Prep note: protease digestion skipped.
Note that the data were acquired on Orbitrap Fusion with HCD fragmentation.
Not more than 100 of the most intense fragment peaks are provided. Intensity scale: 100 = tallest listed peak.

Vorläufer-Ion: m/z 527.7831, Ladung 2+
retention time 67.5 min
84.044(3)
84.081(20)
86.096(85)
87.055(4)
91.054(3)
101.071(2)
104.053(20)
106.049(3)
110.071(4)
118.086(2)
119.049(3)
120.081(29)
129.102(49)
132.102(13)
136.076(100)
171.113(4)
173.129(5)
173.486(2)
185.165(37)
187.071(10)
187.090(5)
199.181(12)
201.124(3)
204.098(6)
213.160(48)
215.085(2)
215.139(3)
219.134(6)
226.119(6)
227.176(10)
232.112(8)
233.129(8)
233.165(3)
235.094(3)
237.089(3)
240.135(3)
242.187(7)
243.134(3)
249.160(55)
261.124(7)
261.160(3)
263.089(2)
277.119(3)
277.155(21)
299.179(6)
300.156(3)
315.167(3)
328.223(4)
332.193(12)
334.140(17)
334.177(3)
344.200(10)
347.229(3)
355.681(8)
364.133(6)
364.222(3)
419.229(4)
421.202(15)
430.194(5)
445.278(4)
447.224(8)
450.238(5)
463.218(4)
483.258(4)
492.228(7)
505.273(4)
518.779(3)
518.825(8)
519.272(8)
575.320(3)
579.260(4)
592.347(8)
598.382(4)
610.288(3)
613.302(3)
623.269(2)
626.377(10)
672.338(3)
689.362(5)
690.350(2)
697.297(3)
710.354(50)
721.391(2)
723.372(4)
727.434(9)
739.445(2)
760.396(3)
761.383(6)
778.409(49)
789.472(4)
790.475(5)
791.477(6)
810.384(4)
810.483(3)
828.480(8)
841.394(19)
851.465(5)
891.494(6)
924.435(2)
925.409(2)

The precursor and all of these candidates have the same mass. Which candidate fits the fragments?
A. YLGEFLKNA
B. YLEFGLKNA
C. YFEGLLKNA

Which one? A, YLGEFLKNA.

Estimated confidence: very high, 99%
Ions assigned: 84.044 imm E-H2O, 84.081 imm K-NH3, 86.096 imm L/I, 87.055 imm N, 120.081 imm F, 136.076 imm Y, 171.113 int(LG), 187.071 y2-NH3, 204.098 y2, 233.165 int(FL-CO), 242.187 int(LK), 249.160 a2, 261.160 int(FL), 277.119 int(EF), 277.155 b2, 300.156 int(LGE), 315.167 y3-NH3, 332.193 y3, 334.140 int(GEF), 334.177 b3, 445.278 y4, 447.224 int(LGEF), 463.218 b4, 483.258 b8^2, 518.779 parent-H2O^2, 519.272 parent-NH3^2, 575.320 y5-NH3, 592.347 y5, 610.288 b5, 721.391 y6, 723.372 b6, 760.396 y7-H2O, 761.383 y7-NH3, 778.409 y7, 851.465 b7, 891.494 y8
Apparently also in the isolation window: VLMPYCKSL [z=2] - 132.102 y1, 213.160 b2, 219.134 y2, 344.200 b3, 347.229 y3, 450.238 y4, 613.302 y5, 710.354 y6, 841.394 y7